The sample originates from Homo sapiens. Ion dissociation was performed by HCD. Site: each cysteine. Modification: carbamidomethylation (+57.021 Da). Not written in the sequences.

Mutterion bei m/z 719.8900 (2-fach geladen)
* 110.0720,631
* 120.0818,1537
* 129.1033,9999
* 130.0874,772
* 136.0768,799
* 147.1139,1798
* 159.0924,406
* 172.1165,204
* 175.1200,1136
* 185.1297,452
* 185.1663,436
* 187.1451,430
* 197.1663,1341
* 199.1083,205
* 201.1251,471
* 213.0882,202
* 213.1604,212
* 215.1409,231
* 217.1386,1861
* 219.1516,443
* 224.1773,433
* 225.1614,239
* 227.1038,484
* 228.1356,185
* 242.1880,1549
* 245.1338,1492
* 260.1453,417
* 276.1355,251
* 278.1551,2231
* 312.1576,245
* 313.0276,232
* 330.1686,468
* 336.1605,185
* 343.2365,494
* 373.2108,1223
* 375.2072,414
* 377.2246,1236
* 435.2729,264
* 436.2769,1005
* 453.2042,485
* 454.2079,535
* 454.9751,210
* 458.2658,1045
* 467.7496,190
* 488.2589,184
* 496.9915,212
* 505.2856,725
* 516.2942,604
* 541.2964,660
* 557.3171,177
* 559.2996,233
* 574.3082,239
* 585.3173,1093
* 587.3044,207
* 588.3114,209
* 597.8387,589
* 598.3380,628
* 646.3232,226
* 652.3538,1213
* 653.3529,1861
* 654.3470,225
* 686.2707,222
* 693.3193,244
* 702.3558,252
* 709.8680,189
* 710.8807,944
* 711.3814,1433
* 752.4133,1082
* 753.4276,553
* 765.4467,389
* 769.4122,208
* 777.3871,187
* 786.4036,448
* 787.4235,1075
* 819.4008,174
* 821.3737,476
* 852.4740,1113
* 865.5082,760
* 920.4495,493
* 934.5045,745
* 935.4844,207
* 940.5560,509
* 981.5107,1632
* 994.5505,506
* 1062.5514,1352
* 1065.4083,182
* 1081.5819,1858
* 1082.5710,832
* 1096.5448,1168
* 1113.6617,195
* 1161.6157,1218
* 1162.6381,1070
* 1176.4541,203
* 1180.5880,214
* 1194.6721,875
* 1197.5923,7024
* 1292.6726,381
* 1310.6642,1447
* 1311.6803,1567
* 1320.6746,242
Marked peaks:
- 120.0818: imm(F)
- 129.1033: y1-H2O+
- 130.0874: y1-NH3+
- 147.1139: y1+
- 187.1451: IT-CO internal
- 201.1251: SL internal
- 215.1409: IT internal
- 224.1773: b2-H2O+
- 225.1614: b2-NH3+
- 228.1356: QV internal
- 242.1880: b2+
- 260.1453: y2-H2O+
- 276.1355: FQ internal
- 278.1551: y2+
- 312.1576: ITD-H2O internal
- 330.1686: ITD internal
- 343.2365: b3+
- 375.2072: FQV internal
- 377.2246: y3+
- 458.2658: b4+
- 467.7496: b8++
- 488.2589: y4-NH3+
- 505.2856: y4+
- 587.3044: b5+
- 652.3538: y5+
- 710.8807: precursor-H2O++
- 711.3814: precursor-NH3++
- 765.4467: y6+
- 769.4122: b7-H2O+
- 787.4235: b7+
- 852.4740: y7+
- 934.5045: b8+
- 981.5107: y8+
- 1062.5514: b9+
- 1096.5448: y9+
- 1161.6157: b10+
- 1197.5923: y10+
- 1292.6726: b11+
- 1310.6642: y11+
Putative peptide: KITDESLFQVMK, probability 0.99
Mods: none
Chemical formula: C64H107N15O20S
Precursor error: +8.1 ppm
Matched intensity: 57%
Source protein: Toll-like receptor 2 (TLR2, O60603)
Species: Homo sapiens
Stretches of unproven order: none